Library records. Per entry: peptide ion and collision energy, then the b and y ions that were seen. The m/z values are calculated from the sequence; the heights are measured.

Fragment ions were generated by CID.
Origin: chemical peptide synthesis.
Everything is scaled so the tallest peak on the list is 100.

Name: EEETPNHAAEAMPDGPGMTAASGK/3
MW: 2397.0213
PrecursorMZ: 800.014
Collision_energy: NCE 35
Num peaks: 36
291.1663 1 y3
362.2034 1 y4
410.2051 3 y9^2+
433.2405 1 y5
438.7158 2 y10^2+
534.2882 5 y6
544.7557 99 y12^2+
554.7307 3 b10^2+
590.2493 37 b11^2+
610.2759 13 y13^2+
645.7945 3 y14^2+
655.7695 61 b12^2+
665.3287 2 y7
704.2959 3 b13^2+
710.3158 1 y15^2+
722.3502 2 y8
761.8094 3 b14^2+
781.3529 5 y17^2+
819.4029 12 y9
867.3572 1 b17^2+
876.4244 9 y10
932.8774 3 b18^2+
955.4302 5 y20^2+
979.4116 2 b9
983.4013 1 b19^2+
991.4513 8 y11
1005.9540 2 y21^2+
1018.9199 2 b20^2+
1054.4384 5 b21^2+
1070.4753 7 y22^2+
1088.5040 100 y12
1097.9545 1 b22^2+
1108.4541 2 b10
1179.4912 10 b11
1219.5446 3 y13
1310.5317 32 b12

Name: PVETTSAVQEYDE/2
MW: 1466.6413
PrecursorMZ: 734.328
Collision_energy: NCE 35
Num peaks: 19
263.0874 11 y2
326.1711 4 b3
426.1507 14 y3
427.2187 5 b4
528.2664 10 b5
555.1933 25 y4
615.2985 11 b6
683.2519 100 y5
686.3356 26 b7
782.3203 29 y6
785.4039 93 b8
853.3574 12 y7
913.4625 37 b9
940.3894 15 y8
1041.4371 4 y9
1042.5051 26 b10
1142.4847 6 y10
1205.5685 24 b11
1320.5955 10 b12

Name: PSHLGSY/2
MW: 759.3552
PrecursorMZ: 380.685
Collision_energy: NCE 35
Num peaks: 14
182.0812 100 y1
185.0921 2 b2
218.1212 1 b4^2+
246.6319 5 b5^2+
269.1132 40 y2
290.1479 30 b6^2+
322.1510 20 b3
326.1347 36 y3
435.2350 60 b4
439.2187 15 y4
492.2565 29 b5
576.2776 3 y5
579.2885 64 b6
663.3097 11 y6

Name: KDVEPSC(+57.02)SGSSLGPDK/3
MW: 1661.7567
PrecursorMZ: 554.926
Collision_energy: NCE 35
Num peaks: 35
236.6237 2 b4^2+
285.1501 4 b5^2+
328.6661 17 b6^2+
343.1976 11 b3
352.1847 7 y7^2+
359.1925 24 y3
380.6954 9 y8^2+
408.6815 26 b7^2+
416.2140 100 y4
424.2114 28 y9^2+
452.1975 35 b8^2+
472.2402 46 b4
480.7082 37 b9^2+
504.2267 33 y10^2+
524.2242 37 b10^2+
529.2980 35 y5
547.7428 4 y11^2+
567.7402 20 b11^2+
569.2930 7 b5
596.2692 63 y12^2+
616.3301 33 y6
624.2823 96 b12^2+
652.7930 52 b13^2+
656.3250 24 b6
660.7905 7 y13^2+
703.3621 39 y7
758.8328 24 b15^2+
760.3835 50 y8
767.8381 9 y15^2+
816.3557 17 b7
847.4156 41 y9
903.3876 7 b8
960.4091 2 b9
1007.4462 4 y10
1047.4412 2 b10

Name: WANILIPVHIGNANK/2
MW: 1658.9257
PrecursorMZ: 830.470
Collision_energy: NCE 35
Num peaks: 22
372.1666 7 b3
377.2037 2 y7^2+
485.2507 5 b4
503.2572 4 y5
579.3452 2 b10^2+
588.3484 1 y11^2+
598.3348 14 b5
616.3413 3 y6
701.9119 5 y13^2+
711.4188 19 b6
737.4304 4 y14^2+
753.4002 5 y7
757.4174 1 b14^2+
808.4716 3 b7
949.5214 100 y9
1044.5989 4 b9
1062.6055 31 y10
1157.6830 4 b10
1175.6896 24 y11
1288.7736 2 y12
1399.7844 2 b13
1513.8274 2 b14

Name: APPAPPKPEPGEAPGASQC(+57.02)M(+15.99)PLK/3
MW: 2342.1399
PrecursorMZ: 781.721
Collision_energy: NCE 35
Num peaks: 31
266.1499 2 b3
337.1870 8 b4
357.2496 3 y3
504.2850 1 y4
552.7625 68 y10^2+
584.8035 3 b12^2+
588.2810 12 y11^2+
620.3220 29 b13^2+
664.3157 5 y5
668.8484 6 b14^2+
697.3591 3 b15^2+
729.8394 8 y14^2+
732.8777 10 b16^2+
792.3743 2 y6
840.4230 4 b18^2+
842.8871 2 y16^2+
879.4063 10 y7
885.4828 5 b9
920.4384 1 b19^2+
950.4434 3 y8
955.4609 2 y18^2+
993.9561 7 b20^2+
1003.9874 52 y19^2+
1007.4648 5 y9
1039.5571 6 b11
1088.0322 100 y21^2+
1099.0244 8 b22^2+
1104.5176 27 y10
1168.5997 5 b12
1175.5547 2 y11
1239.6368 25 b13

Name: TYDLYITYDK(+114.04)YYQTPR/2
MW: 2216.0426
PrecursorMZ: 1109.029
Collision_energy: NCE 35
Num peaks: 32
373.2194 12 y3
380.1452 12 b3
493.2293 5 b4
501.2780 14 y4
592.7884 3 y8^2+
656.2926 15 b5
664.3413 35 y5
674.3200 1 y9^2+
695.8299 1 b10^2+
724.8439 5 y10^2+
769.3767 9 b6
781.3859 6 y11^2+
827.4046 34 y6
858.8932 2 b12^2+
862.9175 6 y12^2+
870.4244 9 b7
919.4596 11 y13^2+
976.9731 17 y14^2+
1033.4877 6 b8
1058.5048 4 y15^2+
1069.5425 37 y7
1148.5146 7 b9
1184.5695 44 y8
1347.6328 45 y9
1390.6525 7 b10
1448.6804 100 y10
1553.7158 10 b11
1561.7645 42 y11
1716.7792 5 b12
1724.8279 13 y12
1844.8378 14 b13
1945.8854 10 b14

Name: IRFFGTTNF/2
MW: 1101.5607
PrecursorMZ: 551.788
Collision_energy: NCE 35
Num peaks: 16
166.0863 10 y1
270.1924 14 b2
280.1292 17 y2
381.1768 18 y3
412.2267 2 b7^2+
417.2609 11 b3
469.2481 100 b8^2+
482.2245 4 y4
539.2460 13 y5
564.3293 25 b4
621.3508 9 b5
686.3144 8 y6
722.3984 35 b6
823.4461 37 b7
833.3828 22 y7
937.4890 48 b8

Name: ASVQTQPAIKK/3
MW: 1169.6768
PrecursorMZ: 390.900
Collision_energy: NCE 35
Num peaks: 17
147.1128 3 y1
159.0764 13 b2
194.6496 2 y3^2+
230.1681 5 y4^2+
258.1448 4 b3
275.2078 3 y2
278.6945 13 y5^2+
342.7238 4 y6^2+
457.2769 46 y8^2+
459.3289 14 y4
487.2511 7 b5
506.8111 100 y9^2+
512.7929 4 b10^2+
550.3271 47 y10^2+
556.3817 29 y5
615.3097 2 b6
785.4880 1 y7

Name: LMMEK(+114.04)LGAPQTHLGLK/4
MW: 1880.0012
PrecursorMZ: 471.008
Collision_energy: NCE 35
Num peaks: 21
245.1318 8 b2
298.5116 4 y8^3+
374.1800 4 b5^2+
376.1723 2 b3
378.8925 3 y11^3+
430.7221 15 b6^2+
447.2638 45 y8^2+
459.2328 9 b7^2+
482.7823 8 y9^2+
484.5760 1 b12^3+
494.7513 4 b8^2+
502.6193 3 y13^3+
505.2149 10 b4
511.2931 71 y10^2+
546.2995 100 y14^3+
567.3613 12 y5
589.9797 15 y15^3+
668.4090 1 y6
688.9041 2 y12^2+
747.3528 3 b5
753.4254 1 y13^2+

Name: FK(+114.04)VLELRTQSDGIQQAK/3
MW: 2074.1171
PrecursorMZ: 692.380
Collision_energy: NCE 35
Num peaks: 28
346.2085 1 y3
390.2136 9 b2
474.2671 2 y4
489.2820 11 b3
500.8005 1 b7^2+
587.3511 1 y5
602.3660 4 b4
615.3537 2 b9^2+
616.3231 10 y11^2+
644.3726 15 y6
658.8697 2 b10^2+
672.8651 29 y12^2+
716.3832 5 b11^2+
731.4086 9 b5
737.3864 19 y13^2+
744.8939 1 b12^2+
759.3995 2 y7
793.9285 30 y14^2+
801.4359 2 b13^2+
843.4626 46 y15^2+
844.4927 100 b6
846.4316 5 y8
865.4652 1 b14^2+
929.4945 2 b15^2+
964.5316 2 y16^2+
965.0131 5 b16^2+
974.4902 1 y9
1075.5378 1 y10

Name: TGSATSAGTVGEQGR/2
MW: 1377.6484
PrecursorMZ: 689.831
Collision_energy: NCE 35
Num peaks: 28
232.1404 6 y2
246.1084 2 b3
317.1456 4 b4
360.1990 14 y3
373.6932 2 y7^2+
418.1932 9 b5
489.2416 18 y4
505.2253 5 b6
531.7623 4 y11^2+
546.2631 85 y5
567.2809 6 y12^2+
576.2624 15 b7
610.7969 8 y13^2+
633.2839 7 b8
639.3077 5 y14^2+
645.3315 34 y6
734.3315 5 b9
746.3792 21 y7
803.4006 100 y8
833.4000 21 b10
874.4377 40 y9
890.4214 8 b11
961.4697 47 y10
1019.4640 6 b12
1062.5175 31 y11
1133.5546 2 y12
1147.5226 6 b13
1204.5441 1 b14

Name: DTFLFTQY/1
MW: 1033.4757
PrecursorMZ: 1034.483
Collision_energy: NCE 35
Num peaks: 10
364.1503 7 b3
411.1874 7 y3
477.2344 22 b4
558.2559 12 y4
624.3028 49 b5
671.3399 12 y5
725.3505 69 b6
818.4083 18 y6
853.4091 100 b7
919.4560 3 y7

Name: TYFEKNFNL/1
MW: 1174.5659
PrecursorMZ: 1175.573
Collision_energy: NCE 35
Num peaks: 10
412.1867 14 b3
507.2562 2 y4
541.2293 26 b4
635.3511 30 y5
669.3243 23 b5
764.3937 27 y6
783.3672 50 b6
911.4622 44 y7
930.4356 100 b7
1044.4785 77 b8